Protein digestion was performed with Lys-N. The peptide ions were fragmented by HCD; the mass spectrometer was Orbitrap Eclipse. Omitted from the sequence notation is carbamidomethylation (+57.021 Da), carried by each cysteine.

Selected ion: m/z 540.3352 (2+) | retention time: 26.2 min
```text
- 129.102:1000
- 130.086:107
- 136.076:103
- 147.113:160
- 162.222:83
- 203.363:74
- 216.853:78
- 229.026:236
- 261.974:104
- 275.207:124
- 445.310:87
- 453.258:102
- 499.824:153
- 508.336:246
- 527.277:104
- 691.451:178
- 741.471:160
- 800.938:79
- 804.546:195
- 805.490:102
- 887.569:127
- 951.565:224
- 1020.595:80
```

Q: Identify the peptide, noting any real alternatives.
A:
#1 KM[Oxidation]IFVGIKK (99%)

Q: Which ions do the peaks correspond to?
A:
y1-H2O 129.102
y1-NH3 130.086
y1 147.113
y2 275.207
y4 445.310
p-CH4SO++ 508.336
y6 691.451
y7 804.546
y8-CH4SO 887.569
y8 951.565

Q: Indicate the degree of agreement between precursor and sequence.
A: Theory gives m/z 540.3359; the error is then -1.3 ppm.

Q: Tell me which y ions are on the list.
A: y1, y2, y4, y6, y7 and y8.